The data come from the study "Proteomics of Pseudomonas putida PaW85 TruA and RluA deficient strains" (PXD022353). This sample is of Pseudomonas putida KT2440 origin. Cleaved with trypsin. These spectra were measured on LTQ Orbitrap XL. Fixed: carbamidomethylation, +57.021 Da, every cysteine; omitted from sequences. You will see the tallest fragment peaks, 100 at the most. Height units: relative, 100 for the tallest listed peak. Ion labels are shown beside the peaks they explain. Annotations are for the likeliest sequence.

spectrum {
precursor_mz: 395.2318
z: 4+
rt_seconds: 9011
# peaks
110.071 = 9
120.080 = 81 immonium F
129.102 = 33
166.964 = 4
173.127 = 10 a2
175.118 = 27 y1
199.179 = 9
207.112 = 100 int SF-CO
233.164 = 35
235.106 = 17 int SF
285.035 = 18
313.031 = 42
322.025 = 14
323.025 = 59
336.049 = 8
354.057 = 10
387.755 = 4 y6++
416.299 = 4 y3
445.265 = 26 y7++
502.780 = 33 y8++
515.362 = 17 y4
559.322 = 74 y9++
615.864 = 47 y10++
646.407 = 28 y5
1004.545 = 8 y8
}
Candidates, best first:
- LSFILDDKMVIKR [99%]
Modified residues: none | Calculated mass: 1576.9011 Da | Precursor error: -1.9 ppm | Backbone bonds with an ion: 9 of 12 | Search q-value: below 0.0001 | From protein: Recombination-associated protein RdgC (rdgC, Q88M72) | Observed mass: 1576.898 Da | Stretches of unproven order: L1-F3, I11-K12